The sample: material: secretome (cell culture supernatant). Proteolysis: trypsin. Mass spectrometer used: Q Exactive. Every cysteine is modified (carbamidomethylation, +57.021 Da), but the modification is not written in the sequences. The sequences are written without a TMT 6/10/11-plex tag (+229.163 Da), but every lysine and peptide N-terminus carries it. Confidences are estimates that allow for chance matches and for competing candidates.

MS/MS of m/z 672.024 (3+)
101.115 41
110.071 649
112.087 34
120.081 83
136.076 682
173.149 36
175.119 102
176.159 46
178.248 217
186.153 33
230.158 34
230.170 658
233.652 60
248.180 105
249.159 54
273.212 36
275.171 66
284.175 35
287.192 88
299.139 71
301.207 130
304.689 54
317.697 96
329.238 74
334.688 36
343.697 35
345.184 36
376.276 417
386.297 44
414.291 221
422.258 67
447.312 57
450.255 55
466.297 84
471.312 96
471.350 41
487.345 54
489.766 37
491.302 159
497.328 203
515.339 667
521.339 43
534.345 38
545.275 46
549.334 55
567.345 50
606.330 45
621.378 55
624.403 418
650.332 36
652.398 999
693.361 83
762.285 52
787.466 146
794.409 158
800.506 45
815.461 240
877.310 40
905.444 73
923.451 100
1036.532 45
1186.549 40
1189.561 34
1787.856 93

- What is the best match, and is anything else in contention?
  AITHYYIETSDDK - 99%

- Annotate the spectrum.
  652.398 [b4]; 136.076 [Imm-Y]; 515.339 [b3]; 230.170 [tag ion]; 110.071 [Imm-H]; 624.403 [a4]; 376.276 [y1]; 815.461 [b5]; 414.291 [b2]; 497.328 [b3-H2O]; 491.302 [y2]; 794.409 [y5]; 787.466 [a5]; 301.207 [b1]; 923.451 [y6]; 317.697 [b4-H2O(2+)]; 693.361 [y4]; 905.444 [y6-H2O]; 487.345 [a3]; 1036.532 [y7]; 606.330 [y3]; 386.297 [a2]; 489.766 [b6(2+)]; 273.212 [a1]